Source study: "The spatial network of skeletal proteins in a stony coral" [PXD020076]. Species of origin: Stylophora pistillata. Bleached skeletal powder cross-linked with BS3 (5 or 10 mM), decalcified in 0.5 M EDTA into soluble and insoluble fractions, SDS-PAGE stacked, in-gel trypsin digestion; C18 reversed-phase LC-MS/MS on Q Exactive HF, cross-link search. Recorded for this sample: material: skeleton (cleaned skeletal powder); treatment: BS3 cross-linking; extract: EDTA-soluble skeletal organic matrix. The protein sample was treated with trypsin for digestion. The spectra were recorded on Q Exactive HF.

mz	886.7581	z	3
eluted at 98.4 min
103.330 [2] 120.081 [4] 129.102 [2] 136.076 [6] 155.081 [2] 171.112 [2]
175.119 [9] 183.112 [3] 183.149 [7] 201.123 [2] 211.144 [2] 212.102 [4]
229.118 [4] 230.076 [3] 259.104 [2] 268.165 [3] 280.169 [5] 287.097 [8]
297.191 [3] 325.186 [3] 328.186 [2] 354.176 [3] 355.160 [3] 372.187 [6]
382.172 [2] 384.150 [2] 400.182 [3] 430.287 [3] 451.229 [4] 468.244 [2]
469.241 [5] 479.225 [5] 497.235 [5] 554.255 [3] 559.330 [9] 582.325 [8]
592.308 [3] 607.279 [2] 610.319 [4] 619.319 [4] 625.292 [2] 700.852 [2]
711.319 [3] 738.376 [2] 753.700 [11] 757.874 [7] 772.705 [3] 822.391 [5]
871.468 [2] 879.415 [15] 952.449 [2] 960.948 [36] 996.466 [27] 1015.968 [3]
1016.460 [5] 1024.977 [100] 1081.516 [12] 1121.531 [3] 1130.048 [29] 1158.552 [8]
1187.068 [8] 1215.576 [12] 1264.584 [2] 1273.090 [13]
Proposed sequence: LN(deam)GGGPLGAYNENYMAFTLDEVRR
Match confidence: 99%
PTMs: deamidation on N2; Elemental formula: C116H176N32O38S; Precursor mass error: -0.7 ppm; Protein match: Uncharacterized protein (AWC38_SpisGene13927, A0A2B4RVF2); Protein positions: 44-67; Taxon: Stylophora pistillata; Residues whose order the peaks leave open: M15-D20, V22-R23
Fragment assignments: 120.08 imm(F), 136.08 imm(Y), 155.08 internal-GP, 171.11 internal-LG, 175.12 y1, 183.15 internal-PL-CO, 201.12 a2, 211.14 internal-PL, 212.10 internal-GGP, 229.12 b2, 230.08 internal-N(deam)GG, 268.17 internal-GPL, 280.17 y4++, 287.10 internal-N(deam)GGG, 325.19 internal-GGPL, 372.19 a5, 382.17 b5-H2O, 400.18 b5, 430.29 y3, 469.24 a6, 479.23 b6-H2O, 497.24 b6, 559.33 y4, 582.33 a7, 592.31 b7-H2O, 610.32 b7, 619.32 y10++, 700.85 y11++, 738.38 b9, 757.87 y12++, 822.39 y13++, 871.47 y7-NH3, 879.42 y14++, 960.95 y15++, 996.47 y16++, 1015.97 y17-H2O++, 1016.46 y17-NH3++, 1024.98 y17++, 1081.52 y18++, 1121.53 y19-NH3++, 1130.05 y19++, 1158.55 y20++, 1187.07 y21++, 1215.58 y22++, 1264.58 y23-NH3++, 1273.09 y23++